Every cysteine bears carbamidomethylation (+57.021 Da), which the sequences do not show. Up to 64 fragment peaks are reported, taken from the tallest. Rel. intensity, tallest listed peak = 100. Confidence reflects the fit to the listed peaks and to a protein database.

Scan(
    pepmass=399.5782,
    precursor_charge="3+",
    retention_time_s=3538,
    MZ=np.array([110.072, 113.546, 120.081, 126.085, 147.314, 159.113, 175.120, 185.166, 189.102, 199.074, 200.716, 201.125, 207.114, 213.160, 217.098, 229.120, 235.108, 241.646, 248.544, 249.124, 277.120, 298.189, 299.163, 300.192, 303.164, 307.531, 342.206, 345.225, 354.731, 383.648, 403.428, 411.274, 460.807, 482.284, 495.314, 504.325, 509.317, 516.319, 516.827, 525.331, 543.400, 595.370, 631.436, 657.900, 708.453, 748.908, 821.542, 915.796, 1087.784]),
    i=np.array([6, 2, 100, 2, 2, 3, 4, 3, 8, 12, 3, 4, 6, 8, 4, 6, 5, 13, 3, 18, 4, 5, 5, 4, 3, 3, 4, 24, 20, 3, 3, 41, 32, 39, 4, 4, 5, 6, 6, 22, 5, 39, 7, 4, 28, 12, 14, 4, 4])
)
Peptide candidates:
1) [+42.0106]-FSVLLLHGIR (99%)
Modified residues: acetylation on the N-terminus | Formula: C57H93N15O13 | Calculated mass: 1195.7077 Da | Share of listed intensity explained: 73% | Bonds covered: 8 of 9 | Protein match: Putative protein-lysine deacylase ABHD14B (ABHD14B, Q96IU4) | Protein positions: 33-42 | Neutral mass: 1195.713 Da | Residues whose order the peaks leave open: G8-I9
What each peak is:
F immonium: 120.081
y7(2+): 411.274
y4: 482.284
y5: 595.370
y8(2+): 460.807
y6: 708.453
y3: 345.225
y6(2+): 354.731
a2: 249.124
y7: 821.542
y4(2+): 241.646
internal VL: 213.160
H immonium: 110.072
y5(2+): 298.189
y9-H2O(2+): 495.314
y9(2+): 504.325
y1: 175.120
internal SVL: 300.192
b2: 277.120
internal VL-CO: 185.166

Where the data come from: The material is from Homo sapiens. The protease used was trypsin. The fragments were produced by HCD.